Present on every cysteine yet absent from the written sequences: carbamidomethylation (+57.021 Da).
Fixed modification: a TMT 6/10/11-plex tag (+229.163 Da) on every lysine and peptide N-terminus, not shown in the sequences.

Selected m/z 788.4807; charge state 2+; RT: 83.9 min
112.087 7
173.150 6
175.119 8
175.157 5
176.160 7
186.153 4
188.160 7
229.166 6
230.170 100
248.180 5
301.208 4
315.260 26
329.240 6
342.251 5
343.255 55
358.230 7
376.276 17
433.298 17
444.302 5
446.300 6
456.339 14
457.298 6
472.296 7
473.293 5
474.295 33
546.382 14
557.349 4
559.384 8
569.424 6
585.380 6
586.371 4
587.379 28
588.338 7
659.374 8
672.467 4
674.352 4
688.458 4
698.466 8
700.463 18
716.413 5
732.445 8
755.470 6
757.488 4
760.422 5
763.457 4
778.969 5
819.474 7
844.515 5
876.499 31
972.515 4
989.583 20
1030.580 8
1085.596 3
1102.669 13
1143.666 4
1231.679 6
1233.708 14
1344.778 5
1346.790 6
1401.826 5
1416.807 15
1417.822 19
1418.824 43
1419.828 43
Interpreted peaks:
- y1 +K, 376.276
- y2 +G, 433.298
- y3 +L, 546.382
- y5 +GE, 732.445
- y6 +S, 819.474
- y7 +G, 876.499
- y8 +L, 989.583
- y9 +L, 1102.669
- y10 +M, 1233.708
- b1 +L, 343.255
- b2 +M, 474.295
- b3 +L, 587.379
- b4 +L, 700.463
- b5 +G, 757.488
- b6 +S, 844.515
- b8 +GE, 1030.580
- b9 +L, 1143.666
- a1, 315.260
- a2, 446.300
- a3, 559.384
- a4, 672.467
- cleaved tag, 230.170
Best match: LMLLGSGELGK - near certain
Modifications: only the fixed ones; Chemical formula: C65[13C]8H128N14[15N]2O19S; Theoretical neutral mass: 1574.9471 Da; Mass error: -0.2 ppm; Share of listed intensity explained: 56%; Protein: Formate-dependent phosphoribosylglycinamide formyltransferase (purT, Q31QP9)

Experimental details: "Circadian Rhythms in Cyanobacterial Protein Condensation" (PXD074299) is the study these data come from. Origin (species): Synechococcus elongatus PCC 7942 = FACHB-805. The peptides come from proteins digested with trypsin. These are HCD spectra acquired on Orbitrap Fusion Lumos.